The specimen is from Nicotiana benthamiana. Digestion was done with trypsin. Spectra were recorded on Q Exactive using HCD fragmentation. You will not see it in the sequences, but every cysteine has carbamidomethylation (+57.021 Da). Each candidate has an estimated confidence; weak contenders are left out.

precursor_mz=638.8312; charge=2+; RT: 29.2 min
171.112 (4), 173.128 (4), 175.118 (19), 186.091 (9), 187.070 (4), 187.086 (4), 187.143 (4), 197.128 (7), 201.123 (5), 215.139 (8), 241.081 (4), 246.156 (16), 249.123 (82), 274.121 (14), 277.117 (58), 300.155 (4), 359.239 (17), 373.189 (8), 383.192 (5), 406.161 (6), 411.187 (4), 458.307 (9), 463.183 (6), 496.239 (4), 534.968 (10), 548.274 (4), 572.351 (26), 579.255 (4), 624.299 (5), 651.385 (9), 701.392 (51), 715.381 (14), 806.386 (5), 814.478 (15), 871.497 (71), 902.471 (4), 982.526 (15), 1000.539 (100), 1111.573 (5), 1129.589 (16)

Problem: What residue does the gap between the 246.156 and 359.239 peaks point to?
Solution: The step is 113.083; leucine or isoleucine (L/I) has residue mass 113.084 and matches it.

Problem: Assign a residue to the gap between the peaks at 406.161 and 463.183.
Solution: They sit 57.022 apart, and that matches glycine (G) (residue mass 57.021).

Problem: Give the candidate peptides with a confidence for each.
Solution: FEEGLENVIAR
Match confidence: very strong, 99%

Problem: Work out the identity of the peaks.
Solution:
y1: 175.12
y2: 246.16
y3: 359.24
y4: 458.31
y5: 572.35
y6: 701.39
y7: 814.48
y8: 871.50
y9: 1000.54
y10: 1129.59
b2: 277.12
b3: 406.16
b4: 463.18
y9-H2O: 982.53
y10-H2O: 1111.57
a2: 249.12
internal GL: 171.11
internal EG: 187.07
internal EGL: 300.16

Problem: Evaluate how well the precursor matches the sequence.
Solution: Theoretical m/z = 638.8302, thus error = +1.5 ppm.

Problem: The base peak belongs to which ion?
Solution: m/z 1000.539 represents y9, namely the last 9 residues (EGLENVIAR), charge 1+.

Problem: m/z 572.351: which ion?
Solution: It is y5 at m/z 572.351: the last 5 residues (NVIAR), charge 1+.

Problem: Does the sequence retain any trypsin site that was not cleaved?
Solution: None.